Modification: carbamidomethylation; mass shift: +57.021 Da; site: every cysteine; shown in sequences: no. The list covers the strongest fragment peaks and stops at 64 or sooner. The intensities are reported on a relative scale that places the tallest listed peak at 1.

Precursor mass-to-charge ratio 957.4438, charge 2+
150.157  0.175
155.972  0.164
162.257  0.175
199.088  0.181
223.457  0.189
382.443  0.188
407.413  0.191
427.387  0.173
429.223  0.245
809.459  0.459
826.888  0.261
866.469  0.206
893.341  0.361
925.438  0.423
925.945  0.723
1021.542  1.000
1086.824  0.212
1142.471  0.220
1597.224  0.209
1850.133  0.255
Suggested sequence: YVGHSM[Oxidation]SDPDSQYRKK - 60% / another sequence or form - 40%
Annotation: 809.459 (y6+); 893.341 (b8+); 1021.542 (y8+)

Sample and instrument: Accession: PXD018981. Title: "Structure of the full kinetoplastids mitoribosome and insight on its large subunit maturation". Species listed for the study: Leishmania tarentolae and Trypanosoma cruzi cruzi. Cryo-EM study of mitoribosomes purified from the kinetoplastid parasites Leishmania tarentolae and Trypanosoma cruzi. Proteomics of the purified mitoribosome samples identifies their protein composition. The two species are analysed separately, without a treatment comparison. The protein sample was treated with trypsin for digestion. Tandem mass spectra were obtained on Q Exactive.